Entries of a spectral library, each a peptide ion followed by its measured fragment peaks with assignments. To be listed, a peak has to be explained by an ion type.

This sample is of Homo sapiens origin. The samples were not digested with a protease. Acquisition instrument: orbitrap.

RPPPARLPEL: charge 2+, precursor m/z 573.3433
112.09;152 [immonium R-NH3]
132.10;69 [y(1)]
237.13;79 [b(2)-NH3]
254.16;101 [b(2)]
358.20;110 [y(3)]
385.74;76 [b(7)-H2O^2+]
507.80;91 [b(9)^2+]
519.30;52 [b(5)]
564.34;118 [prec-H2O^2+]
658.38;131 [b(6)-NH3]
675.40;217 [b(6)]
771.46;235 [b(7)-NH3]
795.47;196 [y(7)]
892.53;540 [y(8)]
989.58;999 [y(9)]
Assignment confidence: 99%

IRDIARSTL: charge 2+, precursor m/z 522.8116
112.09;33 [immonium R-NH3]
132.10;111 [y(1)]
215.14;43 [y(2)-H2O]
233.15;50 [y(2)]
253.17;97 [b(2)-NH3]
363.22;48 [b(6)^2+]
385.22;35 [b(3)]
498.30;30 [b(4)]
660.40;43 [y(6)]
708.41;36 [b(6)-NH3]
775.43;136 [y(7)]
913.52;70 [b(8)]
914.51;73 [y(8)-NH3]
931.53;641 [y(8)]
1044.61;999 [prec]
Assignment confidence: 99%

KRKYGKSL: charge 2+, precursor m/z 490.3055
132.10;84 [y(1)]
136.08;16 [immonium Y]
186.12;82 [internal-GK]
201.12;41 [y(2)-H2O]
219.13;150 [y(2)]
268.18;67 [b(2)-NH3]
285.20;37 [b(2)]
347.23;10 [y(3)]
349.19;11 [internal-KYG]
372.24;11 [b(6)-H2O^2+]
396.27;16 [b(3)-NH3]
413.30;32 [b(3)]
415.75;16 [b(7)-H2O^2+]
477.28;18 [internal-KYGK]
481.30;36 [prec-H2O^2+]
548.37;42 [a(4)]
558.35;20 [b(4)-H2O]
559.34;12 [b(4)-NH3]
576.36;39 [b(4)]
605.39;65 [a(5)]
615.37;25 [b(5)-H2O]
616.36;65 [b(5)-NH3]
633.38;238 [b(5)]
695.41;17 [y(6)]
744.45;263 [b(6)-NH3]
761.48;999 [b(6)]
830.50;22 [b(7)-H2O]
833.50;12 [y(7)-H2O]
848.51;190 [b(7)]
851.51;12 [y(7)]
979.60;450 [prec]
Assignment confidence: 99%